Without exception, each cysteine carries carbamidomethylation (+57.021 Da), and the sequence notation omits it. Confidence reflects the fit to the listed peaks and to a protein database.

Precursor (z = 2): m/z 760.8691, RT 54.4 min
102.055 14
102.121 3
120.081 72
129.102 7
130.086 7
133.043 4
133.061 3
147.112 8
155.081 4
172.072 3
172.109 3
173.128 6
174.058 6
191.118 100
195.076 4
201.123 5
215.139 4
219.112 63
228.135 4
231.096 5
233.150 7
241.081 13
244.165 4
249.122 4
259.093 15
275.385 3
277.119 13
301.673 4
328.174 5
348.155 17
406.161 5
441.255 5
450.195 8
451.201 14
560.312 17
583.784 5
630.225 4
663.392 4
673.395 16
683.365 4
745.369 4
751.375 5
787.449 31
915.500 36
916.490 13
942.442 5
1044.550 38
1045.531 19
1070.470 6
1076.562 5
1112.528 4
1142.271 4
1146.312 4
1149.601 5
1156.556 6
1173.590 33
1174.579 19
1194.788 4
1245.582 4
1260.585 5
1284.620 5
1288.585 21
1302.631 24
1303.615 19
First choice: AFEEEQNLRGNLT
Conf.: 0.99
Other candidates: none in contention
PTMs: none
Calculated mass: 1519.7267 Da
Share of listed intensity explained: 71%
Bonds covered: 8 of 12
Taxon: Homo sapiens
Explained peaks:
- a2, 191.12
- Imm-F, 120.08
- b2, 219.11
- y9, 1044.55
- y8, 915.50
- y10, 1173.59
- y7, 787.45
- y11, 1302.63
- b11, 1288.59
- y5, 560.31
- b3, 348.16
- y6, 673.40
- EE internal, 259.09
- y1-H2O, 102.06
- EE-H2O internal, 241.08
- FE internal, 277.12
- y2, 233.15
- b10-H2O, 1156.56
- NLRG internal, 441.26
- y11-H2O, 1284.62
- EE-CO internal, 231.10
- FEE internal, 406.16
- RGN internal, 328.17
- y2-H2O, 215.14
- NL internal, 228.14
- FE-CO internal, 249.12
- GN internal, 172.07

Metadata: Sample source (organism): Homo sapiens. The sample: method: Q Exactive, LC-MS/MS. Fragmentation = HCD.